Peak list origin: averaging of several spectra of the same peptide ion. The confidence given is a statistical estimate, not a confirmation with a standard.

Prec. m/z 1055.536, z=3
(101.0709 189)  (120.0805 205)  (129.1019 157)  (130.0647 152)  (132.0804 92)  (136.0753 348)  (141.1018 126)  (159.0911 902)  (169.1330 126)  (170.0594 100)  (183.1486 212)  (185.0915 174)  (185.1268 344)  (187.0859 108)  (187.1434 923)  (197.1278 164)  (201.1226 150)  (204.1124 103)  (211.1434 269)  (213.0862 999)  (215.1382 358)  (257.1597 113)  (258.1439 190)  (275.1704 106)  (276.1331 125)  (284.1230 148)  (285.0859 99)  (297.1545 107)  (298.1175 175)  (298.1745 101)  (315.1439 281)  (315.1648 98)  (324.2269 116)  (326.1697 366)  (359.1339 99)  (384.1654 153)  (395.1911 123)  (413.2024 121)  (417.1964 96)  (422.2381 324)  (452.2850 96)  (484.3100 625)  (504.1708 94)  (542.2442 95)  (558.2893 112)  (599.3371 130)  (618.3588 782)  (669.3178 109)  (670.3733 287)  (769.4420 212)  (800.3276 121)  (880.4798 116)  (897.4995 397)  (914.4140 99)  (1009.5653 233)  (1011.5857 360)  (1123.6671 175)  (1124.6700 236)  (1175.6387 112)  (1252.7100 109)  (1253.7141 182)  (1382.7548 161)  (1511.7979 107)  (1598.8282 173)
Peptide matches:
1. TLSDWDGVWQSVYPLLQSGK(cm)LDPVFQK (0.60)
What each peak is: 187.14 -> a2, 159.09 -> imm W, 618.36 -> y5, 326.17 -> internal LDP, 215.14 -> b2, 136.08 -> imm Y, 422.24 -> y3, 120.08 -> imm F, 258.14 -> y2-NH3, 101.07 -> imm Q, 197.13 -> b2-H2O, 129.10 -> y1-H2O, 324.23 -> internal PLL, 257.16 -> y2-H2O, 297.15 -> internal QSV-H2O, 275.17 -> y2, 359.13 -> internal WDG, 315.16 -> internal QSV, 417.20 -> b4, 452.29 -> internal PLLQ, 504.17 -> internal SDWD

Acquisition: The biological material was derived from Escherichia coli. Peptide fragmentation: HCD.